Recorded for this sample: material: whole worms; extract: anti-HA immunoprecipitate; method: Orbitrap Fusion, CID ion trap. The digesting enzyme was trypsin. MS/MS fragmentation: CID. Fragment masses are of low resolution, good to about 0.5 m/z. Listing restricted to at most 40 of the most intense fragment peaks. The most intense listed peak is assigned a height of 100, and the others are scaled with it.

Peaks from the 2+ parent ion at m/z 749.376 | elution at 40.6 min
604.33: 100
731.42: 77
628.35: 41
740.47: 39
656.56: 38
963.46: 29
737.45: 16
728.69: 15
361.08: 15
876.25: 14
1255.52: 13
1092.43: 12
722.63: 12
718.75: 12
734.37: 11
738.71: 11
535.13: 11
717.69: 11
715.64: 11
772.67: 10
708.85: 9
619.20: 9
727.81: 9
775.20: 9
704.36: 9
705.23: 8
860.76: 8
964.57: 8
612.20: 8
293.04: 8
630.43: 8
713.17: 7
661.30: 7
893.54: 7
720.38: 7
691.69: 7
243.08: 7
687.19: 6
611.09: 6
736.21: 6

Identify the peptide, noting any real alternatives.
LEYESTNNSVTLK - high, 99%

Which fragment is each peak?
361.08 = y3 | 535.13 = b4 | 604.33 = b5-H2O | 619.20 = y11-H2O++ | 628.35 = y11++ | 661.30 = y6 | 740.47 = precursor-H2O++ | 775.20 = y7 | 876.25 = y8 | 963.46 = y9 | 964.57 = y9 isotope | 1092.43 = y10 | 1255.52 = y11